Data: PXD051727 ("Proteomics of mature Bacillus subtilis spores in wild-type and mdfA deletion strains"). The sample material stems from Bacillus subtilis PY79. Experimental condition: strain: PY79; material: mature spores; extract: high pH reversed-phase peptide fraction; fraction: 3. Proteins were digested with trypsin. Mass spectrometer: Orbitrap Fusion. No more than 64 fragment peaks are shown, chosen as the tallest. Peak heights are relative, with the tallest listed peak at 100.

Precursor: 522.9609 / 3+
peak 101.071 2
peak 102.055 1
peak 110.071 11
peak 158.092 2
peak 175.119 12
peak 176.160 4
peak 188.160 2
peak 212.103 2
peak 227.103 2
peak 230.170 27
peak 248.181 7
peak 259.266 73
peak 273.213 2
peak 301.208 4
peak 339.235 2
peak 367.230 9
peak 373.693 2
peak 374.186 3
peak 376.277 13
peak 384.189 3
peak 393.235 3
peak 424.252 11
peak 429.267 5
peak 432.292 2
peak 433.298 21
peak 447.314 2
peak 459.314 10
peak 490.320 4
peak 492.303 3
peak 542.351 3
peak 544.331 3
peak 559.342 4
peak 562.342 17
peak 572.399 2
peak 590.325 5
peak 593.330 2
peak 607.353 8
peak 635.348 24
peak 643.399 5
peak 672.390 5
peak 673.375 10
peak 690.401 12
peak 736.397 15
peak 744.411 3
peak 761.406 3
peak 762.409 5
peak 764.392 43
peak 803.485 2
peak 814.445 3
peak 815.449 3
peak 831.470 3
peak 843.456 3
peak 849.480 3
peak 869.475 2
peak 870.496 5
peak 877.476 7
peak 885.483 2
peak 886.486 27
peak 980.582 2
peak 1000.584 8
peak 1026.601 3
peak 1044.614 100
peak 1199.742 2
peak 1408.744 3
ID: [+229.1629]-HGPNELQEGK[+229.1629], confident
Modifications: a TMT 6/10/11-plex tag on the N-terminus and a TMT 6/10/11-plex tag on K10
Chemical formula: C62[13C]8H113N17[15N]2O21
Intensity explained: 43%
Backbone bonds with an ion: 8 of 9
Protein match: Calcium-transporting ATPase (yloB, O34431)
Location: 35-44
Organism: Bacillus subtilis
Residues the ladder does not order: P3-N4
Interpreted peaks: 101.07 [imm Q]; 102.06 [imm E]; 110.07 [imm H]; 230.17 [cleaved tag]; 339.24 [a1+]; 367.23 [b1+]; 373.69 [b5-H2O++]; 374.19 [b5-NH3++]; 376.28 [y1+]; 424.25 [b2+]; 433.30 [y2+]; 544.33 [y3-H2O+]; 562.34 [y3+]; 607.35 [a4+]; 635.35 [b4+]; 672.39 [y4-H2O+]; 673.38 [y4-NH3+]; 690.40 [y4+]; 736.40 [a5+]; 764.39 [b5+]; 803.49 [y5+]; 849.48 [a6+]; 877.48 [b6+]